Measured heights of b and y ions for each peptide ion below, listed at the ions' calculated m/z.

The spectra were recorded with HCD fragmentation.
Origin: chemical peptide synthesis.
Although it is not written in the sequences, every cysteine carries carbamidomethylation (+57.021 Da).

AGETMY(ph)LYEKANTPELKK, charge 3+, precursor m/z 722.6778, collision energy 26
129.066	210	b2
147.113	120	y1
258.108	220	b3
359.156	110	b4
388.292	40	y3
490.197	30	b5
514.809	130	y9++
614.387	170	y5
660.862	120	y11++
715.435	60	y6
829.478	130	y7
838.918	500	y13++
900.515	60	y8
904.439	659	y14++
954.962	999	y15++
1019.484	170	y16++
1047.995	170	y17++

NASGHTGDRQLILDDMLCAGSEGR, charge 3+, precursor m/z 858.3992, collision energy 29
175.119	179	y1
186.087	230	b2
232.140	154	y2
467.200	154	b5
505.237	512	y5
512.731	256	b10++
569.273	794	b11++
576.274	435	y6
625.815	563	b12++
682.357	333	b13++
736.304	999	y7
739.871	384	b14++
797.384	819	b15++
849.388	999	y8
862.905	410	b16++
917.451	282	y16++
919.447	205	b17++
980.429	563	y9
999.462	154	b18++
1003.475	410	y18++
1053.999	615	y19++
1095.456	435	y10
1122.528	384	y20++
1137.540	179	b11
1151.039	333	y21++
1194.555	538	y22++
1210.483	512	y11
1250.624	179	b12
1323.567	461	y12
1436.651	154	y13

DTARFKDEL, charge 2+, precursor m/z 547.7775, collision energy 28
132.102	91	y1
217.082	272	b2
261.145	45	y2
376.171	45	y3
417.709	363	b7++
439.740	91	y7++
444.220	182	b4
482.230	999	b8++
490.264	636	y8++
504.266	45	y4
591.289	91	b5
719.383	363	b6
834.410	318	b7
878.473	91	y7
963.453	45	b8

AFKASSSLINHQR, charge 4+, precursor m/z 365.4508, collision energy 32
175.119	210	y1
219.113	470	b2
220.622	120	y3++
277.643	170	y4++
303.178	440	y2
334.185	170	y5++
347.208	40	b3
390.727	100	y6++
414.230	40	y11+++
418.245	60	b4
434.243	140	y7++
440.236	370	y3
477.759	80	y8++
505.277	20	b5
521.275	120	y9++
554.279	999	y4
556.794	90	y10++
620.841	20	y11++
667.363	589	y5
780.448	110	y6
867.480	80	y7
954.512	80	y8
1041.544	30	y9
1112.581	20	y10

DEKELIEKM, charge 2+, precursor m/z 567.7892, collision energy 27
150.058	422	y1
245.077	155	b2
278.153	505	y2
373.172	62	b3
407.196	309	y3
429.216	21	b7++
445.754	711	y7++
493.264	93	b8++
502.214	134	b4
510.276	999	y8++
520.280	216	y4
615.298	402	b5
633.364	237	y5
728.383	536	b6
762.407	443	y6
857.425	628	b7
890.502	319	y7
985.520	155	b8

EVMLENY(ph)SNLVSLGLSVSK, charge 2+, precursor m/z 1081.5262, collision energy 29
229.118	280	b2
234.145	310	y2
333.213	90	y3
360.159	460	b3
420.245	420	y4
533.329	50	y5
590.351	649	y6
703.435	210	y7
790.467	999	y8
889.535	410	y9
1002.619	80	y10
1116.662	160	y11
1203.694	400	y12
1372.585	60	b11
1446.724	180	y13
1560.767	300	y14
1689.809	50	y15

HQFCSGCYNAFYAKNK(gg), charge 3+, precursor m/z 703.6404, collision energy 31
261.156	280	y1
266.125	230	b2
330.632	30	b5++
369.201	40	y5++
375.199	390	y2
413.193	120	b3
439.158	90	b7++
442.735	30	y6++
503.294	410	y3
520.689	50	b8++
573.224	190	b4
574.331	789	y4
577.711	110	b9++
613.229	879	b10++
660.256	150	b5
717.277	340	b6
737.394	999	y5
877.308	839	b7
884.462	629	y6
955.500	280	y7
1040.371	320	b8
1069.542	120	y8
1154.414	150	b9
1225.451	290	b10
1232.606	30	y9
1372.520	80	b11

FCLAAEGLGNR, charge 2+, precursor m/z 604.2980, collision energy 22
175.119	10	y1
289.162	40	y2
308.106	729	b2
346.183	190	y3
421.190	380	b3
450.749	40	y9++
459.267	50	y4
492.228	240	b4
516.289	360	y5
530.764	160	y10++
563.265	120	b5
645.331	360	y6
692.307	130	b6
716.369	509	y7
749.329	30	b7
787.406	739	y8
862.413	80	b8
900.490	999	y9
1060.520	30	y10

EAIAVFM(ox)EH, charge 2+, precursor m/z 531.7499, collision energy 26
156.077	60	y1
201.087	390	b2
285.119	70	y2
314.171	180	b3
339.649	50	y5++
375.168	60	y6++
385.208	120	b4
431.710	170	y7++
432.155	130	y3
484.277	30	b5
579.223	999	y4
678.292	569	y5
749.329	779	y6
862.413	150	y7
933.450	10	y8

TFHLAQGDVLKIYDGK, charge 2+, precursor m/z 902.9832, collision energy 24
147.113	100	y1
204.134	320	y2
319.161	270	y3
386.182	719	b3
482.225	380	y4
499.266	440	b4
570.303	370	b5
595.309	170	y5
698.362	250	b6
723.404	110	y6
755.383	70	b7
778.925	999	y14++
801.420	350	b14++
852.459	90	y15++
870.410	250	b8
935.556	130	y8
969.479	140	b9
1082.563	180	b10
1107.604	310	y10
1210.658	190	b11
1235.663	240	y11
1306.700	519	y12
1323.742	160	b12
1601.832	190	b14

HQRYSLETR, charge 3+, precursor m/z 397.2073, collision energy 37
175.119	999	y1
211.617	140	b3++
266.125	90	b2
276.167	959	y2
336.664	160	b5++
393.206	90	b6++
405.209	420	y3
457.728	60	b7++
462.749	80	y7++
518.293	200	y4
526.778	440	y8++
585.289	50	b4
605.325	410	y5
672.321	40	b5
768.389	260	y6

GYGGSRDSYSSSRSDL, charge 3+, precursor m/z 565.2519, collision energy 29
221.092	70	b2
278.114	10	b3
577.294	30	y5
664.326	60	y6
680.310	20	y12++
680.797	60	b13++
708.821	80	y13++
737.332	999	y14++
751.358	80	y7
780.327	20	b8
781.827	20	b15++

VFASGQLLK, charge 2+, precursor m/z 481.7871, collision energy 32
147.113	110	y1
247.144	430	b2
260.197	120	y2
318.181	40	b3
373.281	110	y3
432.253	20	y8++
501.340	20	y4
558.361	110	y5
645.393	370	y6
716.430	999	y7
863.499	260	y8